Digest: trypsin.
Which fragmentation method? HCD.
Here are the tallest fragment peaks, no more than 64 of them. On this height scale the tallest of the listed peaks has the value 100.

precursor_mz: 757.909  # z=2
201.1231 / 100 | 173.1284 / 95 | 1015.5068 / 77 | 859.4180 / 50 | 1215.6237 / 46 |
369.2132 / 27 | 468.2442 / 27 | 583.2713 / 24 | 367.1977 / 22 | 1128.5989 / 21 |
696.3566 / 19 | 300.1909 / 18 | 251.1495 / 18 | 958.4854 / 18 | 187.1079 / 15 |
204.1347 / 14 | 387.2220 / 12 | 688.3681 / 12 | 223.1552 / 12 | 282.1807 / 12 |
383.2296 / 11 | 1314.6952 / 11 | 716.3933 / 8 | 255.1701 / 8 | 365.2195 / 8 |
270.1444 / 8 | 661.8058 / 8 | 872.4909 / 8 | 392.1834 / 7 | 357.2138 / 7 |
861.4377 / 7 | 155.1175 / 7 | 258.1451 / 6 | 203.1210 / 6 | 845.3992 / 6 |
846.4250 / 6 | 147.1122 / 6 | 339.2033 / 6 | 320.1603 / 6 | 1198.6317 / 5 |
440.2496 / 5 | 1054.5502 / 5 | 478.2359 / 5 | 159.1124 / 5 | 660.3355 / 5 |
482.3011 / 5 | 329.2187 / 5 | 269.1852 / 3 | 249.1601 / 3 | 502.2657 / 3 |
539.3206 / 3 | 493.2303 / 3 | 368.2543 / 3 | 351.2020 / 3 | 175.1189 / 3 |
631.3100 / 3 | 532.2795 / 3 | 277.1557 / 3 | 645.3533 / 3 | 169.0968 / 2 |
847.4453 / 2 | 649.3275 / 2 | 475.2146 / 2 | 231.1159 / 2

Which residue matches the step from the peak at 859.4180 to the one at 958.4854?
It works out to 99.0674, which fits valine (V) (residue mass 99.0684).

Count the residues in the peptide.
The peptide has 14 residues.

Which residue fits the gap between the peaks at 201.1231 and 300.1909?
The gap amounts to 99.0678; the matching residue is valine (V) at residue mass 99.0684.

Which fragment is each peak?
147.1122 = y1, 204.1347 = y2, 367.1977 = y3, 468.2442 = y4, 583.2713 = y5, 696.3566 = y6, 859.4180 = y7, 958.4854 = y8, 1015.5068 = y9, 1128.5989 = y10, 1215.6237 = y11, 1314.6952 = y12, 201.1231 = b2, 300.1909 = b3, 387.2220 = b4, 187.1079 = y2-17, 282.1807 = b3-18, 369.2132 = b4-18, 482.3011 = b5-18, 539.3206 = b6-18, 173.1284 = a2, 249.1601 = int(YL-28), 258.1451 = int(SLG), 277.1557 = int(YL), 320.1603 = int(GVY), 357.2138 = int(VSLG), 392.1834 = int(YLD), 493.2303 = int(YLDT)

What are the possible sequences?
SLVSLGVYLDTYGK - 0.99

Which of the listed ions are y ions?
y1, y2, y3, y4, y5, y6, y7, y8, y9, y10, y11 and y12.

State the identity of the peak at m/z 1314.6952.
Ion y12 is the peak at m/z 1314.6952: the last 12 residues (VSLGVYLDTYGK), charge 1+.

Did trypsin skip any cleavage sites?
No missed cleavages.

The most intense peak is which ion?
The signal at m/z 201.1231 corresponds to b2, namely the first 2 residues (SL), charge 1+.